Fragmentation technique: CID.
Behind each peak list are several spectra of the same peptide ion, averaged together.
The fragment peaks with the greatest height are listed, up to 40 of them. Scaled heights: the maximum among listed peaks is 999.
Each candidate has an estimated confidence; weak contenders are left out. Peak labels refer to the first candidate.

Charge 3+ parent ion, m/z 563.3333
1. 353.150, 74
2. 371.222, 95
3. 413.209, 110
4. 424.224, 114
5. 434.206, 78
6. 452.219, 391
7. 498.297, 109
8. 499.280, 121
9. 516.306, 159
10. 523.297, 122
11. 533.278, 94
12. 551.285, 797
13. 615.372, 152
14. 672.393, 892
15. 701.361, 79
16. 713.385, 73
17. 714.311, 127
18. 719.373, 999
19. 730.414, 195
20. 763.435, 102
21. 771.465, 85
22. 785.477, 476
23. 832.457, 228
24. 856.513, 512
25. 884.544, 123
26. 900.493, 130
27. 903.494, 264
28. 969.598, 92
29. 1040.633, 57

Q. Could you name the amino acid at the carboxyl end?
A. That is lysine (K).

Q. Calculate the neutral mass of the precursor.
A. 1686.978 Da, which is the difference m/z − 1.00728 multiplied by 3.

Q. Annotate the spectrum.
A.
516.306	y4
615.372	y5
672.393	y6
785.477	y7
856.513	y8
969.598	y9
1040.633	y10
353.150	b3
452.219	b4
551.285	b5
719.373	b7
832.457	b8
903.494	b9
371.222	y3-NH3
498.297	y4-H2O
499.280	y4-NH3
434.206	b4-H2O
533.278	b5-H2O
701.361	b7-H2O
424.224	a4
523.297	a5
413.209	GVQQ internal

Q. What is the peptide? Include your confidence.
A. {"HTNVVPAIALGVQQLK": "almost certain"}